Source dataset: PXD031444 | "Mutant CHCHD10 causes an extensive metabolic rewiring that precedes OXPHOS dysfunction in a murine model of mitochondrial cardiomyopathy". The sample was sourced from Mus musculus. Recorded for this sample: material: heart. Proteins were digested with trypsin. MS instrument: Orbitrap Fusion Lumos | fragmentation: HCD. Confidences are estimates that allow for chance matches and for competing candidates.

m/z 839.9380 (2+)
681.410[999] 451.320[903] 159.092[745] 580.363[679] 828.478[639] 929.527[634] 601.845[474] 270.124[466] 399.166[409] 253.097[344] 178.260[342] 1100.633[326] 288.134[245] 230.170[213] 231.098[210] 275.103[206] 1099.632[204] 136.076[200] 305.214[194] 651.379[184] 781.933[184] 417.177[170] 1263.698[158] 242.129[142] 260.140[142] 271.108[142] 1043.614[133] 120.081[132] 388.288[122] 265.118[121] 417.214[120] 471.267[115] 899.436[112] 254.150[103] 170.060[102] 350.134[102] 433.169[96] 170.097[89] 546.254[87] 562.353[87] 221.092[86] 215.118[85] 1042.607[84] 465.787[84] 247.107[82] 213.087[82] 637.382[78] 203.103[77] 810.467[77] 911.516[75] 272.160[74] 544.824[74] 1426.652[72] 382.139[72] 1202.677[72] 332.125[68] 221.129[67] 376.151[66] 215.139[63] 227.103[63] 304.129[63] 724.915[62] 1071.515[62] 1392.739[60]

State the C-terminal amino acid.
K = lysine.

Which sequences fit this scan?
- WTEYGLTFTEK[+304.2071]: 99%

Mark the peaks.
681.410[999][y3] 451.320[903][y1] 159.092[745][imm(W)] 580.363[679][y2] 828.478[639][y4] 929.527[634][y5] 601.845[474][?] 270.124[466][b2-H2O] 399.166[409][b3-H2O] 253.097[344][?] 178.260[342][?] 1100.633[326][?] 288.134[245][b2] 230.170[213][?] 231.098[210][int. TE] 275.103[206][?] 1099.632[204][y7] 136.076[200][imm(Y)] 305.214[194][tag ion] 651.379[184][?] 781.933[184][?] 417.177[170][b3] 1263.698[158][?] 242.129[142][?] 260.140[142][a2] 271.108[142][?] 1043.614[133][?] 120.081[132][imm(F)] 388.288[122][?] 265.118[121][?] 417.214[120][?] 471.267[115][?] 899.436[112][?] 254.150[103][int. GLT-H2O] 170.060[102][?] 350.134[102][int. EYG] 433.169[96][?] 170.097[89][?] 546.254[87][?] 562.353[87][y2-H2O] 221.092[86][int. YG] 215.118[85][?] 1042.607[84][y6] 465.787[84][?] 247.107[82][?] 213.087[82][int. TE-H2O] 637.382[78][?] 203.103[77][int. TE-CO] 810.467[77][y4-H2O] 911.516[75][y5-H2O] 272.160[74][int. GLT] 544.824[74][?] 1426.652[72][?] 382.139[72][?] 1202.677[72][?] 332.125[68][int. EYG-H2O] 221.129[67][?] 376.151[66][?] 215.139[63][int. LT] 227.103[63][?] 304.129[63][?] 724.915[62][?] 1071.515[62][?] 1392.739[60][?]

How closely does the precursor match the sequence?
Since the calculated m/z is 839.9360, the error works out to +2.4 ppm.

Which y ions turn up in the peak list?
y1, y2, y3, y4, y5, y6 and y7.

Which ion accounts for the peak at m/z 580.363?
The peak at m/z 580.363 is y2: the last 2 residues (EK), charge 1+.